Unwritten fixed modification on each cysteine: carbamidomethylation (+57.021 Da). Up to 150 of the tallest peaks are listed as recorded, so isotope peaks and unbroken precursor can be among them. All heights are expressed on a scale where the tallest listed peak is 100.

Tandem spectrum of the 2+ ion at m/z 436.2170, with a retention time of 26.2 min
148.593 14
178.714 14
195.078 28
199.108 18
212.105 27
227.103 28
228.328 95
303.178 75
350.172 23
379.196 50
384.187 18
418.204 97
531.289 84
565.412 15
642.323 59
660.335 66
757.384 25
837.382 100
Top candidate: NPEIDAGR, probability 0.99
Modified residues: none
Precursor mass error: -0.1 ppm
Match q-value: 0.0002
Source protein: L-threonine 3-dehydrogenase (tdh, A0AAX2J7B6)
Residues: 49-56
Species: Kingella kingae
Marked peaks:
418.204 → y(4)
531.289 → y(5)
303.178 → y(3)
660.335 → y(6)
642.323 → y(6)-H2O
379.196 → y(7)²⁺
195.078 → b(2)-NH3
227.103 → internal PE
212.105 → b(2)
757.384 → y(7)
199.108 → internal PE-CO

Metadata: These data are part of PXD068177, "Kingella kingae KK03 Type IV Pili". The sample was obtained from Kingella kingae PYKK081. Sample details: strain: KK03; genotype: wild type; material: purified type IV pili; medium: chocolate agar. Enzyme used for proteolysis: trypsin. Mass spectrometer: Orbitrap Exploris 480.